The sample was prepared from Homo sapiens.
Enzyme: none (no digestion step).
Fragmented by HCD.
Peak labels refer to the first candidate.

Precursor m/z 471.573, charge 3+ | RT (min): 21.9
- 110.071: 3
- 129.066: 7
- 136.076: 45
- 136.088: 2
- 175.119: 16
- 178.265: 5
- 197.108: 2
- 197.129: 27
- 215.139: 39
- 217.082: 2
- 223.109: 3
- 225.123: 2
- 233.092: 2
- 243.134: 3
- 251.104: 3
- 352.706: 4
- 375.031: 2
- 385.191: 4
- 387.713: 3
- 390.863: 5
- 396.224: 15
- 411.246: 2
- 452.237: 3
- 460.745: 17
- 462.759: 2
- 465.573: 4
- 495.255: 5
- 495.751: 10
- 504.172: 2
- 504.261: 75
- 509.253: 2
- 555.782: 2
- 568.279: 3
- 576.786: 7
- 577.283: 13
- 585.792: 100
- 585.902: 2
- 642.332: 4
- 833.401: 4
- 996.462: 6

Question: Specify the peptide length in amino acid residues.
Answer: Residue count: 11.

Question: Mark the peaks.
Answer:
ion	m/z
y1	175.119
y3	411.246
y5++	352.706
y6++	396.224
y7++	460.745
y8++	504.261
y9++	585.792
y9+++	390.863
y10++	642.332
b2	243.134
y6-NH3++	387.713
y7-NH3++	452.237
y8-H2O++	495.255
y8-NH3++	495.751
y9-H2O++	576.786
y9-NH3++	577.283
b2-H2O	225.123
a2	215.139
prec-H2O+++	465.573
internal-SE	217.082
internal-YS-CO	223.109
internal-YS-H2O	233.092
internal-YS	251.104
Imm-H	110.071
Imm-Y	136.076

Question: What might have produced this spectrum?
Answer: EIYSESHRVHR
Match probability: 99%